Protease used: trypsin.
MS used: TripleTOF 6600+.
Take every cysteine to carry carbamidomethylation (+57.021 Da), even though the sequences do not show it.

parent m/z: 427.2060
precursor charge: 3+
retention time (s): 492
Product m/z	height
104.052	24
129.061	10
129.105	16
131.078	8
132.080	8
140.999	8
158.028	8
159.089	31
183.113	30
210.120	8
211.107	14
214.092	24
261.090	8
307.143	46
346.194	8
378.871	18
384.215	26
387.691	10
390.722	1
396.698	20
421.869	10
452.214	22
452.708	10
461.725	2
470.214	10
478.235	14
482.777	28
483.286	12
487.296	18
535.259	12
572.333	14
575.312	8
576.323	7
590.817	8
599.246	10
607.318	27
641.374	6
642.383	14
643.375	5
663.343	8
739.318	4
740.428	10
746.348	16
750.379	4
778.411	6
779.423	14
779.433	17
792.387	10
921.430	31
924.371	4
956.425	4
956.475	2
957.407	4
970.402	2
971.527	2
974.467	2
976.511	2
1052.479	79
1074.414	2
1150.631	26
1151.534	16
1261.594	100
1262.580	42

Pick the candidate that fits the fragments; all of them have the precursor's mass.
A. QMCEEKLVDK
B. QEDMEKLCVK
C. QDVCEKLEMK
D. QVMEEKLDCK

Answer D: QVMEEKLDCK. Series b and y, matched ions: 1 for A, 1 for B, 1 for C and 8 for D.

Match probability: 0.99
Fragment matches: y8 1052.48, y2 307.14, y7 921.43, imm M 104.05, y7-H2O++ 452.21, y6++ 396.70, y9 1151.53, b8-H2O++ 478.24, b2-NH3 211.11, y4 535.26, y6-H2O++ 387.69, y7-NH3++ 452.71, b4-H2O 470.21, b5-H2O 599.25, y6 792.39, b2-H2O 210.12, y5 663.34, b8-NH3 956.43